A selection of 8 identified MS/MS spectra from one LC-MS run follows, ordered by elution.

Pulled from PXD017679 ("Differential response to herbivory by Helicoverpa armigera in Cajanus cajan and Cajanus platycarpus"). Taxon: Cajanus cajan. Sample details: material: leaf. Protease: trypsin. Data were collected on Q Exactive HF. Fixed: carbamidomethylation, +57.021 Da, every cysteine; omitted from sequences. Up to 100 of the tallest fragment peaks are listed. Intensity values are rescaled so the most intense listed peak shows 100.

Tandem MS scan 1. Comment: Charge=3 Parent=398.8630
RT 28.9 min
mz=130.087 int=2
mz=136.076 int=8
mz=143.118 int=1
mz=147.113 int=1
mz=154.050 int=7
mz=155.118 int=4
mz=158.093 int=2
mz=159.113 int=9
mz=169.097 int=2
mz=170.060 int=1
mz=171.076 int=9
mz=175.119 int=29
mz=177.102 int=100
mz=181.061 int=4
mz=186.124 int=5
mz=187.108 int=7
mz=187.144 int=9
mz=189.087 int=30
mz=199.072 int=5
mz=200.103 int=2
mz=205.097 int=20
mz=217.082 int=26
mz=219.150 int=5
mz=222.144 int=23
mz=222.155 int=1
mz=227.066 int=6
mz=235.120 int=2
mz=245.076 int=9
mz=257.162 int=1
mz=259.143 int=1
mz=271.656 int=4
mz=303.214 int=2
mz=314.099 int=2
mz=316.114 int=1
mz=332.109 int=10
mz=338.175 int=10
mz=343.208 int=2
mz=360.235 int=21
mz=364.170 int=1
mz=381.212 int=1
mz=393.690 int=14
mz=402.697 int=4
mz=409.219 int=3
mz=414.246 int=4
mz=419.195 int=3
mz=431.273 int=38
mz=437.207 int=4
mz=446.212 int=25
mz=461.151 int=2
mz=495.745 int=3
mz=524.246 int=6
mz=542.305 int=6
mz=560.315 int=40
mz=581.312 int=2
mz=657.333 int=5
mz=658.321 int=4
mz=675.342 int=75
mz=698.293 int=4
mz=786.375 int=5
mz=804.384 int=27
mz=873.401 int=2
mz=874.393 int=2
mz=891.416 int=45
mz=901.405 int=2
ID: GFVSEDEAGKR (confident, 99%)
Marked peaks:
175.119 → y1+
303.214 → y2+
360.235 → y3+
431.273 → y4+
560.315 → y5+
675.342 → y6+
338.175 → y6++
804.384 → y7+
402.697 → y7++
891.416 → y8+
446.212 → y8++
495.745 → y9++
205.097 → b2+
158.093 → y1-NH3+
343.208 → y3-NH3+
414.246 → y4-NH3+
542.305 → y5-H2O+
271.656 → y5-H2O++
657.333 → y6-H2O+
658.321 → y6-NH3+
786.375 → y7-H2O+
393.690 → y7-H2O++
873.401 → y8-H2O+
874.393 → y8-NH3+
437.207 → y8-H2O++
177.102 → a2+
159.113 → internal-VS-CO
169.097 → internal-VS-H2O
186.124 → internal-GK
187.108 → internal-VS
189.087 → internal-SE-CO
199.072 → internal-SE-H2O
217.082 → internal-SE
227.066 → internal-ED-H2O
245.076 → internal-ED
257.162 → internal-AGK
314.099 → internal-SED-H2O
316.114 → internal-DEA
332.109 → internal-SED
461.151 → internal-SEDE

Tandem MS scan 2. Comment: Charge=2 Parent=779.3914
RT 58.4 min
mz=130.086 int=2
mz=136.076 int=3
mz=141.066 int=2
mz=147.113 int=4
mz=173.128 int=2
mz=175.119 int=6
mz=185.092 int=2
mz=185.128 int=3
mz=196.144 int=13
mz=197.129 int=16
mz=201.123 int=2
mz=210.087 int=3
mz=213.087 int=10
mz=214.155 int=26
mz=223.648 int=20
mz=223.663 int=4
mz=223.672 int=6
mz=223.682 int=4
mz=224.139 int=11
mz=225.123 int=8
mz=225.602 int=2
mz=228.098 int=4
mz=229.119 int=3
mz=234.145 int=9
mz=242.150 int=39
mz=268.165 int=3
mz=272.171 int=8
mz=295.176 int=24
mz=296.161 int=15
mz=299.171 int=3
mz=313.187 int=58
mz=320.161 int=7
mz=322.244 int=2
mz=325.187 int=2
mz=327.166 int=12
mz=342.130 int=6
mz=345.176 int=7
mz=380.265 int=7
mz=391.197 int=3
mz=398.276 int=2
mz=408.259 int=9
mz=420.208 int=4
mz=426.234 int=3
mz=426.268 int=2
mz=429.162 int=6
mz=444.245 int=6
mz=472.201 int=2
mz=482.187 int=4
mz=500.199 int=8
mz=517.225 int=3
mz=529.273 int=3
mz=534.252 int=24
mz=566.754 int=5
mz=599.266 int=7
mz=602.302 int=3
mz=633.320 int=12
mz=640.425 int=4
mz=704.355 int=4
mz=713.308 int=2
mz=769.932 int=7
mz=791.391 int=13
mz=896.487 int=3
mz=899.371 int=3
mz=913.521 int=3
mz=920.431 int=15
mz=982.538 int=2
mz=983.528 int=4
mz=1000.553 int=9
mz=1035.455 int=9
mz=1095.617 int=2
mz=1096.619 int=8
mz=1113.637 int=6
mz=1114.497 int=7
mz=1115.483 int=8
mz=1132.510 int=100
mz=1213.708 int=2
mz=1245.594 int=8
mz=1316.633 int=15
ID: QLALPDESAVNGESK (confident, 99%)
Marked peaks:
147.113 → y1+
234.145 → y2+
420.208 → y4+
534.252 → y5+
633.320 → y6+
704.355 → y7+
791.391 → y8+
920.431 → y9+
1035.455 → y10+
1132.510 → y11+
566.754 → y11++
1245.594 → y12+
1316.633 → y13+
242.150 → b2+
313.187 → b3+
426.268 → b4+
130.086 → y1-NH3+
345.176 → y3-H2O+
517.225 → y5-NH3+
1114.497 → y11-H2O+
1115.483 → y11-NH3+
224.139 → b2-H2O+
225.123 → b2-NH3+
295.176 → b3-H2O+
296.161 → b3-NH3+
408.259 → b4-H2O+
214.155 → a2+
398.276 → a4+
185.092 → internal-PD-CO
185.128 → internal-LA
213.087 → internal-PD
342.130 → internal-PDE
429.162 → internal-PDES
500.199 → internal-PDESA
599.266 → internal-PDESAV
Probable co-eluting peptide: ASSVVISGTDIVRPR, 2+, precursor 778.94. Ions: y1+ 175.119, y2+ 272.171, b5+ 444.245, y5+ 640.425, y8+ 913.521, y9+ 1000.553, y10+ 1113.637

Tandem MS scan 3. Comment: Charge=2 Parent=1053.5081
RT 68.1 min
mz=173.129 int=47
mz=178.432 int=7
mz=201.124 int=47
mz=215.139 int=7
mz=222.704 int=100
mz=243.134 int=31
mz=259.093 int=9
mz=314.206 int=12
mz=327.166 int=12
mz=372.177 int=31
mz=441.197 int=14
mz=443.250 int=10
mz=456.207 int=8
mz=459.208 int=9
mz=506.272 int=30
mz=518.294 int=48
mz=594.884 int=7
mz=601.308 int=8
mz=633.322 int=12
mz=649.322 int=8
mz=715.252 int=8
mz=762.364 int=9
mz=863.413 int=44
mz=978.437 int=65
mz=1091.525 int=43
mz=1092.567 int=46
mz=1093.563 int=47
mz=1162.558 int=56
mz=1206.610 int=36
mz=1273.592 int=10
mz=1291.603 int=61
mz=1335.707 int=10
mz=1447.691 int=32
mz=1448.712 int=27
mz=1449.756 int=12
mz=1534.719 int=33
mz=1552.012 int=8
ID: SIIEESGVEAIDTEDNGTVK (confident, 99%)
Marked peaks:
518.294 → y5+
633.322 → y6+
762.364 → y7+
863.413 → y8+
978.437 → y9+
1091.525 → y10+
1162.558 → y11+
1291.603 → y12+
1447.691 → y14+
1534.719 → y15+
201.124 → b2+
314.206 → b3+
443.250 → b4+
1273.592 → y12-H2O+
173.129 → a2+
215.139 → internal-IE-CO
243.134 → internal-IE
259.093 → internal-EE
372.177 → internal-IEE
459.208 → internal-IEES

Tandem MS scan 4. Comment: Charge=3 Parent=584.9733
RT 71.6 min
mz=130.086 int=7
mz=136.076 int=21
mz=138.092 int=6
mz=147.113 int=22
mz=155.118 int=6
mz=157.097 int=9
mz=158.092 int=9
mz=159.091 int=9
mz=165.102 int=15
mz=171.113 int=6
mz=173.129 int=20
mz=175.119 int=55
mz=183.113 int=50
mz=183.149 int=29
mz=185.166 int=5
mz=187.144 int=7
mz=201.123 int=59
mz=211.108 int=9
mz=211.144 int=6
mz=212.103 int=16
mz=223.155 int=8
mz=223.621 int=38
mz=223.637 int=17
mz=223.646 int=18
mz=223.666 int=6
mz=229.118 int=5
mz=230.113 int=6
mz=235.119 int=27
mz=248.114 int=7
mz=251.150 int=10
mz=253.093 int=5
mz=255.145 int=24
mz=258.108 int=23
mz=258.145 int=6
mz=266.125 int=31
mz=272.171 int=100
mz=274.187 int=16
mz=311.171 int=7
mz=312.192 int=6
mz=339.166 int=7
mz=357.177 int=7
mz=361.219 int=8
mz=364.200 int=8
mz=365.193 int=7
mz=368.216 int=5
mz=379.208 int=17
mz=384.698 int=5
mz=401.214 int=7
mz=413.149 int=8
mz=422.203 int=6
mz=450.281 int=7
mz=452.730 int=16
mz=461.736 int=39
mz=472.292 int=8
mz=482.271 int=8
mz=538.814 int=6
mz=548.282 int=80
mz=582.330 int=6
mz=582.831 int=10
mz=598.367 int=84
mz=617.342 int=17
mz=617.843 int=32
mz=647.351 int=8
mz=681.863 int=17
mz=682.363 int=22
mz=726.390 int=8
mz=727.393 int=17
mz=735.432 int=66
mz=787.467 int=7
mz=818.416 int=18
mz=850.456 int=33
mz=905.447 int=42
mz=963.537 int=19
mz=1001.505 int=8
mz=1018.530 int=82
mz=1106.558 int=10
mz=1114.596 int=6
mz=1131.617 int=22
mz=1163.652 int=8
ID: GAEVGAHILSGNVFEPR (confident, 99%)
Marked peaks:
175.119 → y1+
272.171 → y2+
401.214 → y3+
548.282 → y4+
647.351 → y5+
818.416 → y7+
905.447 → y8+
1018.530 → y9+
1131.617 → y10+
258.108 → b3+
357.177 → b4+
1106.558 → b12+
158.092 → y1-NH3+
255.145 → y2-NH3+
1001.505 → y9-NH3+
1114.596 → y10-NH3+
339.166 → b4-H2O+
230.113 → a3+
258.145 → internal-LSG
266.125 → internal-GAH
365.193 → internal-VGAH
379.208 → internal-GAHI

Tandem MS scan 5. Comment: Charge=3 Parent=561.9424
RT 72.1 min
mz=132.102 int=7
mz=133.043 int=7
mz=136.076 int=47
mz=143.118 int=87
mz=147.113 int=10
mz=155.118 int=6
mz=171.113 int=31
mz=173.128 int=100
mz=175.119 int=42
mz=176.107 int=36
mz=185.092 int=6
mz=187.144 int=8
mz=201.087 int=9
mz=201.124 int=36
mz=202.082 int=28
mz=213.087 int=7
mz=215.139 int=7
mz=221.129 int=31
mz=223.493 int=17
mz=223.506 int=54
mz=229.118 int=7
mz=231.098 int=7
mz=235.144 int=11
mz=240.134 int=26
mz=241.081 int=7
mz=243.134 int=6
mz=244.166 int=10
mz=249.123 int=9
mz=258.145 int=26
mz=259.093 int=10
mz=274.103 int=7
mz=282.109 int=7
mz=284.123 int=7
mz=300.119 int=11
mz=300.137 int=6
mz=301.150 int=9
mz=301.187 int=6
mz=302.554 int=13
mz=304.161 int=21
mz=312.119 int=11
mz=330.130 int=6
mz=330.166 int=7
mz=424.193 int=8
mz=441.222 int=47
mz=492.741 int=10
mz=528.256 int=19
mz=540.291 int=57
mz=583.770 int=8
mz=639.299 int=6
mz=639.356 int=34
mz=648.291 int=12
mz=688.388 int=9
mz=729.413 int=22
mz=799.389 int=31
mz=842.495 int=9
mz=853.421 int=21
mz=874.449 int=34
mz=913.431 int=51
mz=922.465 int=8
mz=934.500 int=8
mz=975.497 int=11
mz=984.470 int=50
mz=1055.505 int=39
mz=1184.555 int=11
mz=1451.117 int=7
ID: GLSLEEAANCVVHER (confident, 99%)
Marked peaks:
175.119 → y1+
304.161 → y2+
441.222 → y3+
540.291 → y4+
639.356 → y5+
799.389 → y6+
913.431 → y7+
984.470 → y8+
492.741 → y8++
1055.505 → y9+
528.256 → y9++
1184.555 → y10+
171.113 → b2+
258.145 → b3+
424.193 → y3-NH3+
583.770 → y10-H2O++
648.291 → y11-H2O++
240.134 → b3-H2O+
143.118 → a2+
173.128 → internal-LS-CO
201.087 → internal-EA
201.124 → internal-LS
215.139 → internal-LE-CO
231.098 → internal-EE-CO
241.081 → internal-EE-H2O
243.134 → internal-LE
259.093 → internal-EE
312.119 → internal-EEA-H2O
330.130 → internal-EEA
330.166 → internal-SLE
133.043 → immonium C(cam)

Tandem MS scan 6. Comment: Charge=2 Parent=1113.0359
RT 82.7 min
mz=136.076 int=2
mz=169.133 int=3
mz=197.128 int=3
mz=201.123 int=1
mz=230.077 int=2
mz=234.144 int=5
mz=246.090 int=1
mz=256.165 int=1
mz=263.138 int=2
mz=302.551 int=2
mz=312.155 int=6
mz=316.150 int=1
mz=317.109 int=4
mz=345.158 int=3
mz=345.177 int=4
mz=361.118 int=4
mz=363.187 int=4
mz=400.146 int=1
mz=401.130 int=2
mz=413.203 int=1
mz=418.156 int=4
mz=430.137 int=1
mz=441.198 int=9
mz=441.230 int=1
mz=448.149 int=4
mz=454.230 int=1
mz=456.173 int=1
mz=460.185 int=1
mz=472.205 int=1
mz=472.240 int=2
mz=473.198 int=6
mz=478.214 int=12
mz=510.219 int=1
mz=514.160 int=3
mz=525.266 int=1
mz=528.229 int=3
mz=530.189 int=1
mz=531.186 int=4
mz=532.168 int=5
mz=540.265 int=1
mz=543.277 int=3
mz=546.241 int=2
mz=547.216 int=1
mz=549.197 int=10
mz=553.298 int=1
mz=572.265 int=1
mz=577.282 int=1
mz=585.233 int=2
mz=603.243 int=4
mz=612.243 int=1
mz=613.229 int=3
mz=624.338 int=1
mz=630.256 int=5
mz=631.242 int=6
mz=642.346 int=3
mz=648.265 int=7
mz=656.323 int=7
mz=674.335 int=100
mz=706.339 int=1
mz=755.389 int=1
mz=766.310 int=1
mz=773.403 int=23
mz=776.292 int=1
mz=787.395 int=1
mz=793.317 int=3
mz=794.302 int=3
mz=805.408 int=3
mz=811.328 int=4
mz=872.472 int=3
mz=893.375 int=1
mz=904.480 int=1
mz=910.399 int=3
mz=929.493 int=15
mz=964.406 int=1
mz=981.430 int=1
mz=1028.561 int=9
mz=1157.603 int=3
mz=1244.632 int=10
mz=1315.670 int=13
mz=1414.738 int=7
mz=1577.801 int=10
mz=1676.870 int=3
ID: TSDNMVYVASEVGVVPVDESK (confident, 99%)
Marked peaks:
234.144 → y2+
363.187 → y3+
478.214 → y4+
577.282 → y5+
674.335 → y6+
773.403 → y7+
872.472 → y8+
929.493 → y9+
1028.561 → y10+
1157.603 → y11+
1244.632 → y12+
1315.670 → y13+
1414.738 → y14+
1577.801 → y15+
1676.870 → y16+
418.156 → b4+
549.197 → b5+
648.265 → b6+
811.328 → b7+
910.399 → b8+
981.430 → b9+
345.177 → y3-H2O+
656.323 → y6-H2O+
755.389 → y7-H2O+
400.146 → b4-H2O+
401.130 → b4-NH3+
531.186 → b5-H2O+
532.168 → b5-NH3+
630.256 → b6-H2O+
631.242 → b6-NH3+
793.317 → b7-H2O+
794.302 → b7-NH3+
893.375 → b8-NH3+
964.406 → b9-NH3+
169.133 → internal-VP-CO
197.128 → internal-VP
230.077 → internal-DN
246.090 → internal-NM
256.165 → internal-VGV
263.138 → internal-VY
312.155 → internal-PVD
316.150 → internal-SEV
317.109 → internal-SDN
345.158 → internal-NMV
361.118 → internal-DNM
441.198 → internal-PVDE
448.149 → internal-SDNM
460.185 → internal-DNMV
528.229 → internal-PVDES
136.076 → immonium Y

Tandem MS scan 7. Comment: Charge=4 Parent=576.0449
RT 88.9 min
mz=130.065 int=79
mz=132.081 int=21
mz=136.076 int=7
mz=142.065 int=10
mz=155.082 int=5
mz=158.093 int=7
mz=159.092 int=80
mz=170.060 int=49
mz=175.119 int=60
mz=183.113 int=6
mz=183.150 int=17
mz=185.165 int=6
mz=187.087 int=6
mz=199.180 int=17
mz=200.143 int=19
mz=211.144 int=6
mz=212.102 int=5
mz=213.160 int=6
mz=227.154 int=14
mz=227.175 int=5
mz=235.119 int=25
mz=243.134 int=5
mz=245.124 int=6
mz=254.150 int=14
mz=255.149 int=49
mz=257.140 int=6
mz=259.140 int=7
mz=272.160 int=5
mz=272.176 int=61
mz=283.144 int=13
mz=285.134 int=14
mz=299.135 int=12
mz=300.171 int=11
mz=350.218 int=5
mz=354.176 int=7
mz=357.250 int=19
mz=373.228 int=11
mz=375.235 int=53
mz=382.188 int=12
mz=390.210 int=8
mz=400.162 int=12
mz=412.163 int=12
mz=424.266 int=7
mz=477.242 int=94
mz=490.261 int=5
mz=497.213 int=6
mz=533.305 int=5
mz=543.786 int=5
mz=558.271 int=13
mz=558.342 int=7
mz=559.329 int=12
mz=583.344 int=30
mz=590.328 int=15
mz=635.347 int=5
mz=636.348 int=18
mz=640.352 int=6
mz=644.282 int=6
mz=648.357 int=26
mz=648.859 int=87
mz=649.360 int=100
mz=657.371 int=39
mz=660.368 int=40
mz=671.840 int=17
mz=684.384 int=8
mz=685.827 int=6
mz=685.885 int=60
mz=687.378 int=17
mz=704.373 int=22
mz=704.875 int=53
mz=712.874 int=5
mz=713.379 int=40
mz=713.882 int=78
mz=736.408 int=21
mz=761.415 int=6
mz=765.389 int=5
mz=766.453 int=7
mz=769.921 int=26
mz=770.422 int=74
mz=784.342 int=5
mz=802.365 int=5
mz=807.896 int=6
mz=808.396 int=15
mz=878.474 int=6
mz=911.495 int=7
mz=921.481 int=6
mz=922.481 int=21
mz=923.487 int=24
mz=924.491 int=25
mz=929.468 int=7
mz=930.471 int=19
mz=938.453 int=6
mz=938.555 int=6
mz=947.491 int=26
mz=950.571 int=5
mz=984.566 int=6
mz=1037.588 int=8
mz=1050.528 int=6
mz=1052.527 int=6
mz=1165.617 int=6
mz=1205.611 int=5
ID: FPHFDWTGPLRPYPISSQR (confident, 99%)
Marked peaks:
175.119 → y1+
390.210 → y3+
477.242 → y4+
590.328 → y5+
687.378 → y6+
947.491 → y8+
657.371 → y11++
685.885 → y12++
736.408 → y13++
382.188 → b3+
644.282 → b5+
807.896 → b13++
158.093 → y1-NH3+
930.471 → y8-NH3+
543.786 → y9-NH3++
648.859 → y11-NH3++
400.162 → internal-HFD
424.266 → internal-GPLR
497.213 → internal-PHFD
784.342 → internal-PHFDWT
136.076 → immonium Y
159.092 → immonium W
649.360 → y11-NH3++ M+1

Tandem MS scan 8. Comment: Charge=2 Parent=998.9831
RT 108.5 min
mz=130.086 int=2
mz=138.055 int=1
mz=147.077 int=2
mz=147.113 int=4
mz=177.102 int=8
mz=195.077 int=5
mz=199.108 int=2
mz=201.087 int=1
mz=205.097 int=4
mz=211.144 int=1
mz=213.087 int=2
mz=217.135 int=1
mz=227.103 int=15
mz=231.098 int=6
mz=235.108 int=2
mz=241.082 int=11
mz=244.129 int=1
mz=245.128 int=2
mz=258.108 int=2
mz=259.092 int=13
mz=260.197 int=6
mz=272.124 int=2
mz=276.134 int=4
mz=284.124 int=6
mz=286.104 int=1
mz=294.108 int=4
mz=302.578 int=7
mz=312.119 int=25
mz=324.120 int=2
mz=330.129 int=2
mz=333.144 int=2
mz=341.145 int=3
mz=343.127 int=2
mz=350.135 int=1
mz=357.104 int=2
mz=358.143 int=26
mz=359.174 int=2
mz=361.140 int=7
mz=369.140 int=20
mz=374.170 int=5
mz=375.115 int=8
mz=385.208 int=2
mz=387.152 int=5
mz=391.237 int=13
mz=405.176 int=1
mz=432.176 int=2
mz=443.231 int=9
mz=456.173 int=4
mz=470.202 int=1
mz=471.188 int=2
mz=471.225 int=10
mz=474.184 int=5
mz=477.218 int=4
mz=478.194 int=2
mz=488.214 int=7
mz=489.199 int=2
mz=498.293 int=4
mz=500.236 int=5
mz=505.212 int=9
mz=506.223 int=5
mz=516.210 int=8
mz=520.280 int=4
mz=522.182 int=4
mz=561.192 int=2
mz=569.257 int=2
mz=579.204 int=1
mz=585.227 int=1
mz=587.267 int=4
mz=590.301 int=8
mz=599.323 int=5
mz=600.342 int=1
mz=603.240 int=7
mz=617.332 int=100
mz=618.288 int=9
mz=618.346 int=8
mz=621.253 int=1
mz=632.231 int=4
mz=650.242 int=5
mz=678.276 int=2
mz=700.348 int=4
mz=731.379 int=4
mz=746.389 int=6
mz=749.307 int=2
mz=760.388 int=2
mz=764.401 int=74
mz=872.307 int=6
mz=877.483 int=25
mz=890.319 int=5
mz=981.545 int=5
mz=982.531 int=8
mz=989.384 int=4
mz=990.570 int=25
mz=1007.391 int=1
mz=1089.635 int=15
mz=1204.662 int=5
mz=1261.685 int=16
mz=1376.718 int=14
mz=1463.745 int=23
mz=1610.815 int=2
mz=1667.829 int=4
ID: EEAGFSDGDVLIFPEMIK (confident, 99%)
Marked peaks:
147.113 → y1+
260.197 → y2+
391.237 → y3+
520.280 → y4+
617.332 → y5+
764.401 → y6+
877.483 → y7+
990.570 → y8+
1089.635 → y9+
1204.662 → y10+
1261.685 → y11+
1376.718 → y12+
1463.745 → y13+
1610.815 → y14+
1667.829 → y15+
259.092 → b2+
330.129 → b3+
387.152 → b4+
621.253 → b6+
1007.391 → b10+
130.086 → y1-NH3+
599.323 → y5-H2O+
746.389 → y6-H2O+
241.082 → b2-H2O+
312.119 → b3-H2O+
369.140 → b4-H2O+
516.210 → b5-H2O+
603.240 → b6-H2O+
890.319 → b9-H2O+
989.384 → b10-H2O+
231.098 → a2+
177.102 → internal-GF-CO
199.108 → internal-PE-CO
201.087 → internal-EA
205.097 → internal-GF
217.135 → internal-FP-CO
227.103 → internal-PE
235.108 → internal-FS
245.128 → internal-FP
258.108 → internal-EAG
272.124 → internal-GDV
276.134 → internal-AGF
350.135 → internal-FSD
358.143 → internal-PEM
374.170 → internal-FPE
375.115 → internal-SDGD
385.208 → internal-GDVL
405.176 → internal-EAGF
471.225 → internal-PEMI
505.212 → internal-FPEM